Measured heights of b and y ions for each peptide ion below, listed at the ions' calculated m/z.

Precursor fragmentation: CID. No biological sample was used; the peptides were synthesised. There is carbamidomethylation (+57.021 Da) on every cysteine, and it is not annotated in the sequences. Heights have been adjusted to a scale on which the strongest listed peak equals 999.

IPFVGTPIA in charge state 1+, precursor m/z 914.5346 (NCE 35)
300.1918 73 y3
358.2125 88 b3
401.2395 191 y4
457.2809 176 b4
458.2609 103 y5
514.3024 73 b5
557.3293 103 y6
615.3501 999 b6
704.3978 220 y7
712.4028 323 b7
801.4505 558 y8
825.4869 676 b8

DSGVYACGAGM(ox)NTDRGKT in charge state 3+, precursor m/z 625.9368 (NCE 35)
260.0877 20 b3
359.1561 70 b4
522.2195 30 b5
562.2617 20 y11(2+)
593.2566 20 b6
642.2770 40 y12(2+)
677.7955 190 y13(2+)
759.3272 999 y14(2+)
808.8614 50 y15(2+)
810.3087 20 b8
837.3721 230 y16(2+)

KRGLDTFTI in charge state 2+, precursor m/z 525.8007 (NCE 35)
233.1496 300 y2
285.2033 30 b2
285.6715 10 b5(2+)
336.1954 40 b6(2+)
380.2180 20 y3
409.7296 200 b7(2+)
455.3089 50 b4
460.2534 999 b8(2+)
461.7533 20 y8(2+)
481.2657 110 y4
570.3358 549 b5
671.3835 150 b6
818.4519 460 b7
919.4996 70 b8
922.4993 30 y8

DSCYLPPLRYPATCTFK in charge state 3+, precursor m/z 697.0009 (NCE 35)
363.0969 20 b3
412.7022 20 y7(2+)
526.1602 50 b4
551.7711 20 b9(2+)
572.2844 20 y9(2+)
633.3028 40 b10(2+)
639.2443 190 b5
656.3073 20 y5
677.3528 40 y11(2+)
681.8292 40 b11(2+)
717.3477 10 b12(2+)
725.8792 999 y12(2+)
727.3444 200 y6
782.4213 240 y13(2+)
824.3971 40 y7
863.9529 200 y14(2+)
943.9682 40 y15(2+)
987.4604 20 y8

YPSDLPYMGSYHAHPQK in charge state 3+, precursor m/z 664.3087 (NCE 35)
261.1234 120 b2
348.1554 13 b3
359.1932 27 y6(2+)
372.2242 160 y3
463.1823 67 b4
484.2408 13 y8(2+)
509.2831 40 y4
512.7516 40 y9(2+)
576.2664 147 b5
578.2719 53 y10(2+)
580.3202 80 y5
706.3030 40 b12(2+)
708.3299 786 y12(2+)
717.3791 53 y6
741.8215 40 b13(2+)
764.8719 400 y13(2+)
810.3510 240 b14(2+)
822.3854 200 y14(2+)
836.3825 40 b7
858.8774 27 b15(2+)
865.9014 999 y15(2+)
880.4424 67 y7
914.4278 306 y16(2+)
922.9067 133 b16(2+)
967.4230 40 b8
1024.4445 53 b9

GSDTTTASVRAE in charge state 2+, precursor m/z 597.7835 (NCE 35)
219.0975 200 y2
361.1354 140 b4
375.1987 889 y3
417.7194 20 y8(2+)
462.1831 230 b5
468.2433 50 y9(2+)
474.2671 390 y4
488.7383 150 b10(2+)
524.2569 250 b11(2+)
525.7567 100 y10(2+)
561.2991 999 y5
563.2308 250 b6
569.2728 110 y11(2+)
632.3362 659 y6
634.2679 310 b7
721.2999 130 b8
733.3839 709 y7
820.3683 230 b9
834.4316 320 y8
935.4792 70 y9
976.4694 529 b10
1047.5065 140 b11
1050.5062 10 y10

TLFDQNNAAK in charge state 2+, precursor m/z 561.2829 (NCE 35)
215.1390 230 b2
218.1499 30 y2
289.1870 30 y3
362.2074 70 b3
403.2299 40 y4
454.2170 549 y8(2+)
477.2344 90 b4
510.7591 50 y9(2+)
517.2729 120 y5
605.2930 30 b5
645.3315 100 y6
719.3359 30 b6
760.3584 300 y7
833.3788 10 b7
904.4159 30 b8
907.4268 999 y8
975.4531 70 b9

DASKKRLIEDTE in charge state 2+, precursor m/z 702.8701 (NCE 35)
249.1081 50 y2
364.1351 20 y3
402.1983 40 b4
456.7849 130 b8(2+)
493.1776 50 y4
502.2746 10 y8(2+)
521.3062 300 b9(2+)
530.2933 70 b5
566.3220 80 y9(2+)
578.8196 899 b10(2+)
606.2617 110 y5
609.8381 180 y10(2+)
629.3435 799 b11(2+)
645.3566 999 y11(2+)
686.3944 100 b6
719.3458 10 y6
799.4785 80 b7
875.4469 160 y7
912.5625 310 b8
1003.5419 230 y8
1041.6051 100 b9
1131.6368 20 y9
1156.6321 80 b10
1218.6688 10 y10

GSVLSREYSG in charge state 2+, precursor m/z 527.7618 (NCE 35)
163.0713 140 y2
244.1292 140 b3
326.1347 90 y3
357.2133 170 b4
365.1981 20 b7(2+)
406.2009 90 y7(2+)
444.2453 110 b5
446.7298 240 b8(2+)
455.1772 80 y4
455.7351 380 y8(2+)
490.2458 579 b9(2+)
499.2511 140 y9(2+)
600.3464 160 b6
611.2784 260 y5
698.3104 999 y6
729.3890 270 b7
811.3945 549 y7
892.4523 929 b8
910.4629 40 y8

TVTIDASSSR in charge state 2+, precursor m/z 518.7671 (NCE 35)
175.1190 20 y1
201.1234 210 b2
262.1510 30 y2
302.1711 70 b3
311.6432 20 y6(2+)
349.1830 60 y3
415.2551 80 b4
418.7090 130 y8(2+)
436.2150 90 y4
507.2521 190 y5
530.2820 40 b5
601.3192 30 b6
622.2791 380 y6
688.3512 20 b7
735.3632 140 y7
836.4108 999 y8

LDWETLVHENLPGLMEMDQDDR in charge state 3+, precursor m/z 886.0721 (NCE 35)
290.1459 60 y2
405.1729 30 y3
415.1976 20 b3
520.1946 30 y8(2+)
533.2314 90 y4
544.2402 30 b4
562.2745 20 b9(2+)
576.7366 20 y9(2+)
605.2474 30 y10(2+)
619.2960 110 b10(2+)
645.2878 100 b5
648.2584 240 y5
653.7737 999 y11(2+)
675.8381 320 b11(2+)
710.3158 160 y12(2+)
724.3644 50 b12(2+)
752.8752 70 b13(2+)
758.3719 50 b6
767.3372 30 y13(2+)
779.2988 330 y6
809.4172 519 b14(2+)
831.8585 30 y14(2+)
857.4404 110 b7
874.9374 240 b15(2+)
900.3880 100 y15(2+)
908.3414 390 y7
939.4587 260 b16(2+)
949.9222 80 y16(2+)
994.4993 30 b8
1004.9790 90 b17(2+)
1006.4642 70 y17(2+)
1039.3820 450 y8
1056.9880 130 y18(2+)
1062.4924 70 b18(2+)
1121.5094 80 y19(2+)
1123.5419 40 b9
1126.5217 100 b19(2+)
1152.4659 60 y9
1184.0353 30 b20(2+)
1209.4874 90 y10
1214.5491 130 y20(2+)
1237.5848 140 b10
1241.5487 50 b21(2+)
1272.0625 20 y21(2+)
1306.5402 410 y11
1350.6688 849 b11
1419.6243 20 y12
1504.7430 20 b13
1617.8271 30 b14

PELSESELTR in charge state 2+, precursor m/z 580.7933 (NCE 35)
175.1190 30 y1
227.1026 440 b2
276.1666 40 y2
340.1867 230 b3
367.6876 10 y6(2+)
389.2507 70 y3
411.2036 20 y7(2+)
427.2187 50 b4
467.7456 60 y8(2+)
518.2933 90 y4
532.2669 50 y9(2+)
556.2613 110 b5
605.3253 300 y5
643.2933 30 b6
734.3679 260 y6
772.3359 30 b7
821.4000 719 y7
885.4200 20 b8
934.4840 999 y8
986.4677 30 b9
1063.5266 150 y9

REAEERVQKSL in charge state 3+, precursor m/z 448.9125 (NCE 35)
132.1019 20 y1
219.1339 110 y2
286.1510 10 b2
347.2289 40 y3
357.1881 30 b3
365.7321 60 y6(2+)
386.1908 50 b6(2+)
430.2534 549 y7(2+)
435.7250 30 b7(2+)
486.2307 370 b4
499.7543 190 b8(2+)
530.2933 20 y9(2+)
563.8018 999 b9(2+)
594.8146 10 y10(2+)
607.3178 100 b10(2+)
615.2733 30 b5

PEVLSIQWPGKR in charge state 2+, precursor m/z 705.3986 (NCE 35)
227.1026 250 b2
326.1711 400 b3
360.2354 40 y3
439.2551 200 b4
442.7587 30 y7(2+)
457.2881 699 y4
486.2747 50 y8(2+)
526.2871 150 b5
542.8167 120 y9(2+)
592.3510 480 y10(2+)
618.3428 20 b11(2+)
639.3712 80 b6
643.3674 589 y5
656.8723 160 y11(2+)
767.4298 140 b7
771.4260 769 y6
884.5101 420 y7
953.5091 210 b8
971.5421 999 y8
1050.5619 20 b9
1084.6262 519 y9
1183.6946 210 y10
1235.6783 80 b11
1312.7372 20 y11